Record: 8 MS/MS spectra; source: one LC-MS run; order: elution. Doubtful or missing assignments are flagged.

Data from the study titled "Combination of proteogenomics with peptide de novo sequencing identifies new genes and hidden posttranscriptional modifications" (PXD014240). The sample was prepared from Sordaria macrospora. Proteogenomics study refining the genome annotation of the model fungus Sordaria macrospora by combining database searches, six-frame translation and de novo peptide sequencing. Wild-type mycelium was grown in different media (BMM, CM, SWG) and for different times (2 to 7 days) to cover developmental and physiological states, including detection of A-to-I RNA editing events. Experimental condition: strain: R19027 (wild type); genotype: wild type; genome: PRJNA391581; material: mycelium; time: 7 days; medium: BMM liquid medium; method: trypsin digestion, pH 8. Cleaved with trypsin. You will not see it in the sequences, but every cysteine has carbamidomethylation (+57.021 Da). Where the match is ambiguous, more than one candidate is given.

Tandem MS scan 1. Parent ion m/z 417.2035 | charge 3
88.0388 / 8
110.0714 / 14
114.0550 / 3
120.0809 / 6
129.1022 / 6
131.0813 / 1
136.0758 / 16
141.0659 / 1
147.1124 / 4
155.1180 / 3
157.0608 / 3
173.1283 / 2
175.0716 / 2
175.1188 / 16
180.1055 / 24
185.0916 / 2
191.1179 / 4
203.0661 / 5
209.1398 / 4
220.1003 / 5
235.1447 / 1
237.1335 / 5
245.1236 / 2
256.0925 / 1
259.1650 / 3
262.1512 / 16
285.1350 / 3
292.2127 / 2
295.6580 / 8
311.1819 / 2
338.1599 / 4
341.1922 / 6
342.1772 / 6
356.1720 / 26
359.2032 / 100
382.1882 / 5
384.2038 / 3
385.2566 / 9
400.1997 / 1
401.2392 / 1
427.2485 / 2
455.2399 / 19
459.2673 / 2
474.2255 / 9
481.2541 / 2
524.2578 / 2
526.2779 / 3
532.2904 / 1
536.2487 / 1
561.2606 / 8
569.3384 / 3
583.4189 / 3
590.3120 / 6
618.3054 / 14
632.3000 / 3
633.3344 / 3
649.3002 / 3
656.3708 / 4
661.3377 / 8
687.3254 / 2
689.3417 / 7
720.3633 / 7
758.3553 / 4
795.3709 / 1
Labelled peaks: 175.1188 y(1)+ +R | 262.1512 y(2)+ +S | 359.2032 y(3)+ +P | 180.1055 y(3)++ | 474.2255 y(4)+ +D | 561.2606 y(5)+ +S | 632.3000 y(6)+ +A | 795.3709 y(7)+ +Y | 356.1720 b(3)+ +AFH | 455.2399 b(4)+ +V | 618.3054 b(5)+ +Y | 689.3417 b(6)+ +A | 245.1236 y(2)-NH3+ | 341.1922 y(3)-H2O+ | 342.1772 y(3)-NH3+ | 338.1599 b(3)-H2O+ | 758.3553 b(7)-H2O+ | 191.1179 a(2)+ | 427.2485 a(4)+ | 590.3120 a(5)+ | 175.0716 internal SD-CO | 185.0916 internal PS | 203.0661 internal SD | 209.1398 internal HV-CO | 237.1335 internal HV | 285.1350 internal FH | 384.2038 internal FHV | 400.1997 internal HVY | 88.0388 immonium D | 110.0714 immonium H | 120.0809 immonium F | 136.0758 immonium Y
Peptide call: AFHVYASDPSR
Confidence: 99%
Mods: none | Calculated mass: 1248.5887 Da | Observed mass: 1248.589 Da | Specificity: one end was not made by the enzyme | Residues the ladder does not order: A1-H3

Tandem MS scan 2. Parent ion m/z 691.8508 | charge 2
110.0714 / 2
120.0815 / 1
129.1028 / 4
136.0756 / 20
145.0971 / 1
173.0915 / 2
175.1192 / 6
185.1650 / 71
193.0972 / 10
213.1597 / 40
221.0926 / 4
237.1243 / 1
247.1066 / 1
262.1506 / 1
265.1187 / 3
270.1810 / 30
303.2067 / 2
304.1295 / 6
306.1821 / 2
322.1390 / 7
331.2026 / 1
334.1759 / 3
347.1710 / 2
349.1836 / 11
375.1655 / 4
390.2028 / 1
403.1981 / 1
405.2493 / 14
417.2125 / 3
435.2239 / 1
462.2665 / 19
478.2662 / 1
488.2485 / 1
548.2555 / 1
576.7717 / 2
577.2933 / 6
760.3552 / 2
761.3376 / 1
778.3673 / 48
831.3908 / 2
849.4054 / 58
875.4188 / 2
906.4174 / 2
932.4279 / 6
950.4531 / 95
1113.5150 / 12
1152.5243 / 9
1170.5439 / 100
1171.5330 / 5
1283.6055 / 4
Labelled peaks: 175.1192 y(1)+ +R | 262.1506 y(2)+ +S | 349.1836 y(3)+ +S | 462.2665 y(4)+ +I | 577.2933 y(5)+ +D | 778.3673 y(7)+ +SN | 849.4054 y(8)+ +A | 950.4531 y(9)+ +T | 1113.5150 y(10)+ +Y | 1170.5439 y(11)+ +G | 213.1597 b(2)+ +VL | 270.1810 b(3)+ +G | 760.3552 y(7)-H2O+ | 761.3376 y(7)-NH3+ | 831.3908 y(8)-H2O+ | 548.2555 y(10)-H2O++ | 1152.5243 y(11)-H2O+ | 576.7717 y(11)-H2O++ | 185.1650 a(2)+ | 145.0971 internal TA-CO | 173.0915 internal TA | 193.0972 internal GY-CO | 221.0926 internal GY | 237.1243 internal YT-CO | 247.1066 internal YT-H2O | 265.1187 internal YT | 304.1295 internal GYT-H2O | 322.1390 internal GYT | 334.1759 internal LGY | 435.2239 internal LGYT | 136.0756 immonium Y
Peptide call: VLGYTASNDISSR
Confidence: 99%
Mods: none | Calculated mass: 1381.6838 Da | Observed mass: 1381.687 Da | Specificity: one end was not made by the enzyme | Residues the ladder does not order: V1-L2, S7-N8

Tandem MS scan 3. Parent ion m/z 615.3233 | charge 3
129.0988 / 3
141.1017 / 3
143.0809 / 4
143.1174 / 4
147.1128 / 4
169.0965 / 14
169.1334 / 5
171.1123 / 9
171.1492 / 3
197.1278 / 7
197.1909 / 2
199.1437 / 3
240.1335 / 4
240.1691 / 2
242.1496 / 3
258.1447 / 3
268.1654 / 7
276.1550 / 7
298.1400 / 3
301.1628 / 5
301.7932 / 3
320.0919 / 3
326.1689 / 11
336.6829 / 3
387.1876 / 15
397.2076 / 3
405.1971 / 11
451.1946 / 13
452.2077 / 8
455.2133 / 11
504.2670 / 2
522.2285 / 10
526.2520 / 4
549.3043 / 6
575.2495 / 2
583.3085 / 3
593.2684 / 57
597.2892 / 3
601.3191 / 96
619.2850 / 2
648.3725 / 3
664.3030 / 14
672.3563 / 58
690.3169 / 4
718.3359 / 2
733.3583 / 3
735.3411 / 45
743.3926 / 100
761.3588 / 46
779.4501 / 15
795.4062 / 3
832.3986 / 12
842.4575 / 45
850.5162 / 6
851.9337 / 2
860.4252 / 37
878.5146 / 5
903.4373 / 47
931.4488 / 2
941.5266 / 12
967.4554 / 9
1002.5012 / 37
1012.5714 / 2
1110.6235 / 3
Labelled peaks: 147.1128 y(1)+ +K | 276.1550 y(2)+ +E | 405.1971 y(3)+ +E | 504.2670 y(4)+ +V | 601.3191 y(5)+ +P | 301.1628 y(5)++ | 672.3563 y(6)+ +A | 336.6829 y(6)++ | 743.3926 y(7)+ +A | 842.4575 y(8)+ +V | 941.5266 y(9)+ +V | 1012.5714 y(10)+ +A | 143.0809 b(2)+ +AA | 240.1335 b(3)+ +P | 593.2684 b(6)+ +AEH[+15.9949] | 664.3030 b(7)+ +A | 735.3411 b(8)+ +A | 832.3986 b(9)+ +P | 903.4373 b(10)+ +A | 1002.5012 b(11)+ +V | 258.1447 y(2)-H2O+ | 387.1876 y(3)-H2O+ | 583.3085 y(5)-H2O+ | 575.2495 b(6)-H2O+ | 141.1017 internal AP-CO | 143.1174 internal AV-CO | 169.0965 internal AP | 169.1334 internal PV-CO | 171.1123 internal AV | 171.1492 internal VV-CO | 197.1278 internal PV | 199.1437 internal VV | 242.1496 internal VAA | 268.1654 internal PAV | 298.1400 internal PAE | 326.1689 internal PVE | 397.2076 internal APVE | 451.1946 internal PAEH[+15.9949] | 455.2133 internal PVEE | 522.2285 internal PAEH[+15.9949]A
Peptide call: AAPAEH[+15.9949]AAPAVVAAPVEEK
Confidence: 65%
Close rivals: AAP[+15.9949]AEHAAPAVVAAPVEEK (confidence 5%)
The site of the modification is ambiguous.
Observed mass: 1842.948 Da

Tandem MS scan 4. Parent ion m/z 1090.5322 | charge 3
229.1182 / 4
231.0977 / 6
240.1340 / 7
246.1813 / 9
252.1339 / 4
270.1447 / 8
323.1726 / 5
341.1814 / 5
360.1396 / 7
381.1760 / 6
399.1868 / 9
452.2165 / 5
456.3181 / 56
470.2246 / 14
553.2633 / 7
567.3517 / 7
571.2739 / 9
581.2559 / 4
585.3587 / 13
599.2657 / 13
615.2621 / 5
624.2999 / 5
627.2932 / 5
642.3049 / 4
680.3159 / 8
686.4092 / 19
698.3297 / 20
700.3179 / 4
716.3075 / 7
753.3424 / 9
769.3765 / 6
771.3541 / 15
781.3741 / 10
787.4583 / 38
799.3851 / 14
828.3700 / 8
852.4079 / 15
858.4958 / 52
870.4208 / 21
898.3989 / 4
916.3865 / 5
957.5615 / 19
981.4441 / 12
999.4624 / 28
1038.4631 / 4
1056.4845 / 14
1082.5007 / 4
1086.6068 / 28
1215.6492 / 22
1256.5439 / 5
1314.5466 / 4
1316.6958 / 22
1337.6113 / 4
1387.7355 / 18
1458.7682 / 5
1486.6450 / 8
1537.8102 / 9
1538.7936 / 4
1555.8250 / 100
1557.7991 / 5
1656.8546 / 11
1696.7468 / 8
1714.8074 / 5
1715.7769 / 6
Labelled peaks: 246.1813 y(2)+ +VK | 456.3181 y(4)+ +PI | 585.3587 y(5)+ +E | 686.4092 y(6)+ +T | 787.4583 y(7)+ +T | 858.4958 y(8)+ +A | 957.5615 y(9)+ +V | 1086.6068 y(10)+ +E | 1215.6492 y(11)+ +E | 1316.6958 y(12)+ +T | 1387.7355 y(13)+ +A | 1458.7682 y(14)+ +A | 1555.8250 y(15)+ +P | 1656.8546 y(16)+ +T | 229.1182 b(2)+ +VE | 627.2932 b(6)+ | 698.3297 b(7)+ +A | 799.3851 b(8)+ +T | 870.4208 b(9)+ +A | 999.4624 b(10)+ +E | 1056.4845 b(11)+ +G | 567.3517 y(5)-H2O+ | 1537.8102 y(15)-H2O+ | 1538.7936 y(15)-NH3+ | 781.3741 b(8)-H2O+ | 852.4079 b(9)-H2O+ | 981.4441 b(10)-H2O+ | 1038.4631 b(11)-H2O+ | 1337.6113 b(14)-H2O+ | 1696.7468 b(17)-H2O+ | 231.0977 internal TE | 240.1340 internal PAA | 252.1339 internal PAT-H2O | 270.1447 internal PAT | 341.1814 internal TPAA | 360.1396 internal TEE | 399.1868 internal EPAT | 470.2246 internal PATEA | 571.2739 internal PATEAT | 599.2657 internal PAATEE
Peptide call: VEPATEATAEGPTTEETPAATEEVATTEPIVK
Confidence: 99%
Mods: none | Calculated mass: 3268.5722 Da | Observed mass: 3268.575 Da | Specificity: one end was not made by the enzyme | Residues the ladder does not order: V1-E2, P3-E6, P12-E16, P29-I30, V31-K32

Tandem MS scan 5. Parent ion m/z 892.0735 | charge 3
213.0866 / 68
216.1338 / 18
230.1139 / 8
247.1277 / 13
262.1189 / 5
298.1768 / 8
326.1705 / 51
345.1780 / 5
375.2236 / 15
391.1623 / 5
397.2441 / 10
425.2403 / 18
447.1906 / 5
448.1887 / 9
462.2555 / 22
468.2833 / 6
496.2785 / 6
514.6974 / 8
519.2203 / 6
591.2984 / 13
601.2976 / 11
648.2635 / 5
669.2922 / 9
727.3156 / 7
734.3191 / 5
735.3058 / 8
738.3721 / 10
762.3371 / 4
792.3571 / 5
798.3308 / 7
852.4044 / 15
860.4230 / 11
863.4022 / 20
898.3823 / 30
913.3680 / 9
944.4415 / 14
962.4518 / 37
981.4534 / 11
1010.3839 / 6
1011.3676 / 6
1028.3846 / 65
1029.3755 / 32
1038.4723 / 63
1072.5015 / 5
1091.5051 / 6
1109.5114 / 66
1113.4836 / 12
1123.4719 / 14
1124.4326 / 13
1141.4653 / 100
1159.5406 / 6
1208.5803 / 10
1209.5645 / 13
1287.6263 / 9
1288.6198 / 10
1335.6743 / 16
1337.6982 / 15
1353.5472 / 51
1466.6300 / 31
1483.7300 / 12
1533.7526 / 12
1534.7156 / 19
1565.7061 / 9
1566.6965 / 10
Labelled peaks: 247.1277 y(2)+ +VE | 375.2236 y(3)+ +K | 462.2555 y(4)+ +S | 591.2984 y(5)+ +E | 738.3721 y(6)+ +F | 852.4044 y(7)+ +N | 981.4534 y(8)+ +E | 1038.4723 y(9)+ +G | 1109.5114 y(10)+ +A | 1208.5803 y(11)+ +V | 1533.7526 y(14)+ +PDL | 669.2922 b(6)+ | 798.3308 b(7)+ +E | 913.3680 b(8)+ +D | 1028.3846 b(9)+ +D | 514.6974 b(9)++ | 1141.4653 b(10)+ +I | 1353.5472 b(12)+ +PD | 1466.6300 b(13)+ +L | 1565.7061 b(14)+ +V | 1091.5051 y(10)-H2O+ | 1010.3839 b(9)-H2O+ | 1011.3676 b(9)-NH3+ | 1123.4719 b(10)-H2O+ | 1124.4326 b(10)-NH3+ | 213.0866 internal PD | 216.1338 internal SK | 262.1189 internal NF | 326.1705 internal DIP | 345.1780 internal ESK | 391.1623 internal ENF | 425.2403 internal PDLV | 496.2785 internal PDLVA | 1566.6965 b(14)+ M+1
Peptide call: NEKD[-18.0106]AEEDDIPDLVAGENFESKVE
Confidence: 65%
Close rivals: NE[-18.0106]KDAEEDDIPDLVAGENFESKVE (confidence 5%); NEKDAE[-18.0106]EDDIPDLVAGENFESKVE (confidence 5%)
The site of the modification is ambiguous.
Observed mass: 2673.199 Da

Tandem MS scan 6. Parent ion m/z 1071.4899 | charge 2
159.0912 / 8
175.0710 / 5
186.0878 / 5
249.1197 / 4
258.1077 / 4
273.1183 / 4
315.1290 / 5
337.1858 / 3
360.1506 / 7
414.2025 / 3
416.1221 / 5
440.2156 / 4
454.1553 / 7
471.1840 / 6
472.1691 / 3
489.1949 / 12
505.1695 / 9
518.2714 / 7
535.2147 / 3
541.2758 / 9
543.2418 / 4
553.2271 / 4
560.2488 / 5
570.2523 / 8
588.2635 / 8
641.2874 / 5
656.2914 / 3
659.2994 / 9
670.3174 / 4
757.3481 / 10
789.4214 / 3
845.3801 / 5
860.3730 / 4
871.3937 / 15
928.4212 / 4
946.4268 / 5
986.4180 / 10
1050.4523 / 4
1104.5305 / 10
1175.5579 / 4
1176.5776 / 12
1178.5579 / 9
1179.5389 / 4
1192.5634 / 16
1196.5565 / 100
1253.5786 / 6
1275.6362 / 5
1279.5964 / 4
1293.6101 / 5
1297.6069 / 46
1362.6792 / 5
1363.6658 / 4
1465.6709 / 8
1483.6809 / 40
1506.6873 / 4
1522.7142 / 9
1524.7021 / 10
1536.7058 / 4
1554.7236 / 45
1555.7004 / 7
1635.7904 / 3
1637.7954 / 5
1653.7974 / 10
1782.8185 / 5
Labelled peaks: 337.1858 y(2)+ +W[+3.9949]K | 541.2758 y(4)+ +GF | 670.3174 y(5)+ +E | 757.3481 y(6)+ +S | 871.3937 y(7)+ +N | 986.4180 y(8)+ +D | 1196.5565 y(10)+ +PI | 1297.6069 y(11)+ +T | 1483.6809 y(12)+ +W | 1554.7236 y(13)+ +A | 1653.7974 y(14)+ +V | 1782.8185 y(15)+ +E | 175.0710 b(2)+ +SS | 360.1506 b(4)+ +GQ | 489.1949 b(5)+ +E | 588.2635 b(6)+ +V | 659.2994 b(7)+ +A | 845.3801 b(8)+ +W | 946.4268 b(9)+ +T | 1178.5579 y(10)-H2O+ | 1179.5389 y(10)-NH3+ | 1279.5964 y(11)-H2O+ | 1465.6709 y(12)-H2O+ | 1536.7058 y(13)-H2O+ | 1635.7904 y(14)-H2O+ | 471.1840 b(5)-H2O+ | 472.1691 b(5)-NH3+ | 570.2523 b(6)-H2O+ | 641.2874 b(7)-H2O+ | 928.4212 b(9)-H2O+ | 1253.5786 b(12)-H2O+ | 186.0878 internal GQ | 258.1077 internal QE | 273.1183 internal SGQ | 315.1290 internal GQE | 440.2156 internal PIDN | 656.2914 internal PIDNSE | 159.0912 immonium W
Peptide call: SSGQEVAWTPIDNSEGFW[+3.9949]K
Confidence: 90%
Mods: oxidation to kynurenine on W18 | Calculated mass: 2140.9702 Da | Observed mass: 2140.965 Da | Residues the ladder does not order: G3-Q4, P10-I11, G16-F17, W18-K19

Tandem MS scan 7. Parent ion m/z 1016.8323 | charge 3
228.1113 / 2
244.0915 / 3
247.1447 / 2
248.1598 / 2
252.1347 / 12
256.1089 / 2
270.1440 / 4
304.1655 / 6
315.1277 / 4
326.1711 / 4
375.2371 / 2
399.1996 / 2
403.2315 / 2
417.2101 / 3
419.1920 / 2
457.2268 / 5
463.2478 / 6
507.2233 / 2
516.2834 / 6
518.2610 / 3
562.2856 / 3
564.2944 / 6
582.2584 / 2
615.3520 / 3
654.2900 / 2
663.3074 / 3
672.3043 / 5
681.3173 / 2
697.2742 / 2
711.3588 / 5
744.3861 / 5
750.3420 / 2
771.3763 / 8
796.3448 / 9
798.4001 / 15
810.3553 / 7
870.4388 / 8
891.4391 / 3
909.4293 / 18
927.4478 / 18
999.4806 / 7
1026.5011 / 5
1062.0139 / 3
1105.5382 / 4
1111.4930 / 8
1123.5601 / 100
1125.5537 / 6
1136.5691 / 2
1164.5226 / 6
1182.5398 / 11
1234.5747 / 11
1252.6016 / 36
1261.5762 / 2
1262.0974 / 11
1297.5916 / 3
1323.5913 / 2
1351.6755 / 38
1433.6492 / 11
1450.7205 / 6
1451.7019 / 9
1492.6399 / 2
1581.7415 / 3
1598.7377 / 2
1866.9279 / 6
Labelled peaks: 248.1598 y(2)+ +TK | 463.2478 y(4)+ +SQ | 564.2944 y(5)+ +T | 711.3588 y(6)+ +F | 798.4001 y(7)+ +S | 927.4478 y(8)+ +E | 1026.5011 y(9)+ +V | 1123.5601 y(10)+ +P | 562.2856 y(10)++ | 1252.6016 y(11)+ +E | 1351.6755 y(12)+ +V | 1450.7205 y(13)+ +V | 1866.9279 y(17)+ | 304.1655 b(3)+ +VGF | 403.2315 b(4)+ +V | 518.2610 b(5)+ +D | 681.3173 b(6)+ +Y | 796.3448 b(7)+ +D | 909.4293 b(8)+ +I | 1111.4930 b(9)+ +W[+15.9949] | 1182.5398 b(10)+ +A | 1451.7019 b(13)+ +PAT | 1598.7377 b(14)+ +F | 1105.5382 y(10)-H2O+ | 1234.5747 y(11)-H2O+ | 1062.0139 y(19)-NH3++ | 663.3074 b(6)-H2O+ | 891.4391 b(8)-H2O+ | 1164.5226 b(10)-H2O+ | 1261.5762 b(11)-H2O+ | 1433.6492 b(13)-H2O+ | 375.2371 a(4)+ | 247.1447 internal FV | 252.1347 internal PAT-H2O | 270.1440 internal PAT | 326.1711 internal VEP | 417.2101 internal PATF | 419.1920 internal GFVD
Peptide call: VGFVDYDIW[+15.9949]APATFVVEPVESFTSQTK
Confidence: 75%
Observed mass: 3047.475 Da

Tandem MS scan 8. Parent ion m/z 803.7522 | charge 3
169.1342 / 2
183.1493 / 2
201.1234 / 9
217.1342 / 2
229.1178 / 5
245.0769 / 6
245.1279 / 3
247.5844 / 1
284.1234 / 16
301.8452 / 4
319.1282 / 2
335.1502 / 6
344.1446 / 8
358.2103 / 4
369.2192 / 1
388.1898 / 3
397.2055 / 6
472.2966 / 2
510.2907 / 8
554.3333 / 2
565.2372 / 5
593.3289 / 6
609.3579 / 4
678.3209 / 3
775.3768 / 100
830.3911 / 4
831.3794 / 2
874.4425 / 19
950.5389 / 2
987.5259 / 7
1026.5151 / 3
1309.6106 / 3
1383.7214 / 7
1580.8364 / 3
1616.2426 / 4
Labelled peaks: 335.1502 y(2)+ +CR | 565.2372 y(4)+ +TE | 678.3209 y(5)+ +L | 775.3768 y(6)+ +P | 388.1898 y(6)++ | 874.4425 y(7)+ +V | 987.5259 y(8)+ +L | 1383.7214 y(12)+ | 229.1178 b(2)+ +DL | 344.1446 b(3)+ +D | 830.3911 b(7)+ | 1026.5151 b(9)+ +PV | 201.1234 a(2)+ | 217.1342 internal PF-CO | 245.0769 internal DE | 245.1279 internal PF | 284.1234 internal PGE | 358.2103 internal PFL | 397.2055 internal PGEL | 510.2907 internal PGELL | 554.3333 internal PFLPV | 593.3289 internal PVPGEL | 609.3579 internal PGELLV
Peptide call: DLDEPFLPVPGELLVPLTECR
Confidence: 99%
Mods: only the fixed ones | Calculated mass: 2408.2297 Da | Observed mass: 2408.235 Da | Specificity: one end was not made by the enzyme | Residues the ladder does not order: D1-L2, E4-L7, P8-V9, P10-L13, T18-E19, C20-R21